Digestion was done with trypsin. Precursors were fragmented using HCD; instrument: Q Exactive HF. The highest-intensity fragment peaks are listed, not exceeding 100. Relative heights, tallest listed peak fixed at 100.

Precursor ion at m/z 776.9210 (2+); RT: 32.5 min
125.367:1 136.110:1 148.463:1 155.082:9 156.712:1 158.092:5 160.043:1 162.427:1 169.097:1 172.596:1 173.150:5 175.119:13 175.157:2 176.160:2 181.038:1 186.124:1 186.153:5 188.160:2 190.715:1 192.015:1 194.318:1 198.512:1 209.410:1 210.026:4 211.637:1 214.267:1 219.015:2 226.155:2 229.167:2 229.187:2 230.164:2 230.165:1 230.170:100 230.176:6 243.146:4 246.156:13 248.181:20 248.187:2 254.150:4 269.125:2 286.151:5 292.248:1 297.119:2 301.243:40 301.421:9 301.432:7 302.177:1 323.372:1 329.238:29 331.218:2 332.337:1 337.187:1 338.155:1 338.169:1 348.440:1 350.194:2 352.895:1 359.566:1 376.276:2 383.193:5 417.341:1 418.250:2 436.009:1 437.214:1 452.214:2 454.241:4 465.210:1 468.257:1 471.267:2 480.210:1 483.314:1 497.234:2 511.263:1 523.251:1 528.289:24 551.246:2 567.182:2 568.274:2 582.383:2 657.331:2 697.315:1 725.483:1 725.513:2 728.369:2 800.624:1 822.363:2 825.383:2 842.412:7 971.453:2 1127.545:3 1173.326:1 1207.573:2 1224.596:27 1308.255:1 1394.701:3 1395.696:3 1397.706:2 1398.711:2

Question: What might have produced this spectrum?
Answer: (tmt)-VPGVENAEGPAQR, 0.99

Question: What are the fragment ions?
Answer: 158.09 = y1-NH3, 175.12 = y1, 230.17 = tag ion, 254.15 = int PGV, 286.15 = y2-NH3, 301.24 = a1, 329.24 = b1, 383.19 = int PGVE, 454.24 = y4-NH3, 471.27 = y4, 483.31 = b3, 497.23 = int PGVEN, 511.26 = y5-NH3, 528.29 = y5, 568.27 = int PGVENA, 582.38 = b4, 657.33 = y6, 728.37 = y7, 825.38 = y8-NH3, 842.41 = y8, 971.45 = y9, 1127.55 = y11, 1207.57 = y12-NH3, 1224.60 = y12

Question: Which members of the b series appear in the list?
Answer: b1, b3 and b4.

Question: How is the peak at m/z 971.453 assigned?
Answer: The signal at m/z 971.453 is annotated y9: the last 9 residues (ENAEGPAQR), charge 1+.

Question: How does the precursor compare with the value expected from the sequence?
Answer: That is an error of +4.3 ppm, since the calculated m/z is 776.9177.